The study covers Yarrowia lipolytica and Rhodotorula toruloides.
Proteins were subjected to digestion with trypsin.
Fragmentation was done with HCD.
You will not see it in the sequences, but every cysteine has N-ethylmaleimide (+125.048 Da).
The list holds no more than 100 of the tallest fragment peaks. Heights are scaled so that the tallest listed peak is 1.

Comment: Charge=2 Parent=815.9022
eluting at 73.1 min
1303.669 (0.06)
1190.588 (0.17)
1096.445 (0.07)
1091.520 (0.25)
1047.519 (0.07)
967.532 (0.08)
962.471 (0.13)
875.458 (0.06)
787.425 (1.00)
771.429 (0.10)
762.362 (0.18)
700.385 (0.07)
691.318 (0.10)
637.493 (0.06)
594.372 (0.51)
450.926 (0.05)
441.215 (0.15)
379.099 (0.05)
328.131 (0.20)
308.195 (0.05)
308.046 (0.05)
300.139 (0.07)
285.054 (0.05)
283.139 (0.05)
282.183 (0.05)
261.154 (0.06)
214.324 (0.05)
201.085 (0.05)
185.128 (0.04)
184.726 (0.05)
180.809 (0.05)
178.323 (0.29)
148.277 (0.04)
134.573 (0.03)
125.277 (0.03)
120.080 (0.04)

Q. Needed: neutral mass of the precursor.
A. The expression (m/z − 1.00728) × 2 evaluates to 1629.790 Da.

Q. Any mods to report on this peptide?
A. No, none.

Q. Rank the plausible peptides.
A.
#1 VCIVESIASDEVGGK, near certain, 99%

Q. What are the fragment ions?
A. y11 = 1091.520, b2 = 328.131, y8 = 762.362, y12 = 1190.588, b3 = 441.215, y10 = 962.471, y7 = 691.318, a2 = 300.139, y9 = 875.458, y3 = 261.154, y13 = 1303.669

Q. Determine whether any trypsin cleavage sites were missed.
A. No missed cleavages.